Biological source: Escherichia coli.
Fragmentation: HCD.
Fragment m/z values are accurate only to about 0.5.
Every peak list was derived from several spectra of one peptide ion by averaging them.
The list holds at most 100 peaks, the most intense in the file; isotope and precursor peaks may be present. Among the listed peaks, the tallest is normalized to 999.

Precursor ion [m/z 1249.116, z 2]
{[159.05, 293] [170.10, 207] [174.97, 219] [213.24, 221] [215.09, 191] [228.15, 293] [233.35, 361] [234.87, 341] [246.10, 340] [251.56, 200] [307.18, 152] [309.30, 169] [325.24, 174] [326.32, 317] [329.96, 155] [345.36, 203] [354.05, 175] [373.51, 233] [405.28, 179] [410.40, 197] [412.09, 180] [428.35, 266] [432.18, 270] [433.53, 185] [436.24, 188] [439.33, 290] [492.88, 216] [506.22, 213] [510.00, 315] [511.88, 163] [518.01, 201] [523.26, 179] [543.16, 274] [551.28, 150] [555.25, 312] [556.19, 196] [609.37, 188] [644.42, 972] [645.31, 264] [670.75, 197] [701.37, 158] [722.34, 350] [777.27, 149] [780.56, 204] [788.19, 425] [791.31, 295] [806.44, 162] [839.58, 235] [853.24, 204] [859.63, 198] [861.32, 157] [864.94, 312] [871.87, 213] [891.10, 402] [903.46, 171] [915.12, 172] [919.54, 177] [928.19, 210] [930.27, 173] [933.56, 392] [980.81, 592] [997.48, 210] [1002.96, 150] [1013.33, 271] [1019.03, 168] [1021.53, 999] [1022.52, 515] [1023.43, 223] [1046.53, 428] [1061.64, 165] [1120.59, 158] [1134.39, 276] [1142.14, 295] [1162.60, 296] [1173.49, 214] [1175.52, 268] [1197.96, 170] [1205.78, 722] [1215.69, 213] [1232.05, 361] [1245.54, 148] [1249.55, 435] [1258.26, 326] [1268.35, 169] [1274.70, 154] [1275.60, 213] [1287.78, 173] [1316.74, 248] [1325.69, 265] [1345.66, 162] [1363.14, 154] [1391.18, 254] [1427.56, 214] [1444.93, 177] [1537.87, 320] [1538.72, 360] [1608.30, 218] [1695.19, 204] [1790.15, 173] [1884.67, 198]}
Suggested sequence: VIITEGAFEGFQAIFTEPDGEAR, almost certain, 99%
Elemental formula: C113H169N27O37; Calculated monoisotopic mass: 2496.2173 Da; Protein match: Transcription antitermination protein RfaH (rfaH, P0AFW0); Taxon: Escherichia coli
Peaks accounted for:
| m/z | ion |
|---|---|
| 213.24 | b(2)+ |
| 228.15 | y(2)-H2O+ |
| 246.10 | y(2)+ |
| 326.32 | b(3)+ |
| 432.18 | y(4)+ |
| 644.42 | y(6)+ |
| 645.31 | y(6)+ isotope |
| 1021.53 | y(9)+ |
| 1022.52 | y(9)+ isotope |
| 1205.78 | y(11)+ |
| 1274.70 | b(12)-H2O+ |
| 1316.74 | y(12)-NH3+ |
| 1537.87 | y(14)+ |
| 1538.72 | y(14)+ isotope |